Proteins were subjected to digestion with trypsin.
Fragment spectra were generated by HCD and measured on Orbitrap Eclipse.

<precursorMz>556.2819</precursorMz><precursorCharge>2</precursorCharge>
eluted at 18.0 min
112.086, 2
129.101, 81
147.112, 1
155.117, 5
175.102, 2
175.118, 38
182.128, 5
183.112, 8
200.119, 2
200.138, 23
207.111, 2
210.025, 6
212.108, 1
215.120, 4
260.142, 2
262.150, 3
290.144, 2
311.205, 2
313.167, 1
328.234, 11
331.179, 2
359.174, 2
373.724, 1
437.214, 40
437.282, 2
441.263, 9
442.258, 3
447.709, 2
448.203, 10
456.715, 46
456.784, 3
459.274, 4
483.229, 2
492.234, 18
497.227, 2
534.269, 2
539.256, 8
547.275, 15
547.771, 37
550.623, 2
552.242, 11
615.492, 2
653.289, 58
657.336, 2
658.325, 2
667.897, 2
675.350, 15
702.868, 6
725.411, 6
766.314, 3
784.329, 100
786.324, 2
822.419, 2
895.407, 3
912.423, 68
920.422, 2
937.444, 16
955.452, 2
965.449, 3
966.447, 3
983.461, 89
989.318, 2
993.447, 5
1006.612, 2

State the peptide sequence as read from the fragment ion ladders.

Precursor m/z 556.2819, charge 2+, neutral mass 1110.549 Da.

y series, C-terminal end first, starting from the mass of water plus a proton (19.018):
y1 175.118: +156.100 = R
y2 290.144: +115.026 = D
y3 437.214: +147.070 = F
y4 552.242: +115.028 = D
y5 653.289: +101.047 = T
y6 784.329: +131.040 = M
y7 912.423: +128.094 = K
y8 983.461: +71.038 = A
Subtract the last y ion from the whole peptide (MH+): 128.10 = K

For the b series, read from the N-terminus and start from a proton (1.007):
b2 200.138: +199.131 = a mass that would fit A + K
b3 328.234: +128.096 = K
b4 459.274: +131.040 = M
b6 675.350: +216.076 = a mass that would fit D + T, or E + S
b7 822.419: +147.069 = F
b8 937.444: +115.025 = D
Interval from the last b ion to the full peptide (MH+ less H2O): 156.10 = R

The matching sequence is KAKMTDFDR, which has a calculated mass of 1110.549 Da.

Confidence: 0.99
Fragment ions:
* 112.09 = imm R-NH3
* 175.12 = y1
* 182.13 = b2-H2O
* 183.11 = b2-NH3
* 200.14 = b2
* 260.14 = int(KM)
* 290.14 = y2
* 311.21 = b3-NH3
* 328.23 = b3
* 331.18 = int(AKM)
* 437.21 = y3
* 441.26 = b4-H2O
* 447.71 = y7-H2O++
* 448.20 = y7-NH3++
* 456.72 = y7++
* 459.27 = b4
* 483.23 = y8-H2O++
* 492.23 = y8++
* 547.28 = precursor-H2O++
* 547.77 = precursor-NH3++
* 552.24 = y4
* 653.29 = y5
* 657.34 = b6-H2O
* 658.33 = b6-NH3
* 675.35 = b6
* 766.31 = y6-H2O
* 784.33 = y6
* 822.42 = b7
* 912.42 = y7
* 920.42 = b8-NH3
* 937.44 = b8
* 965.45 = y8-H2O
* 966.45 = y8-H2O 13C
* 983.46 = y8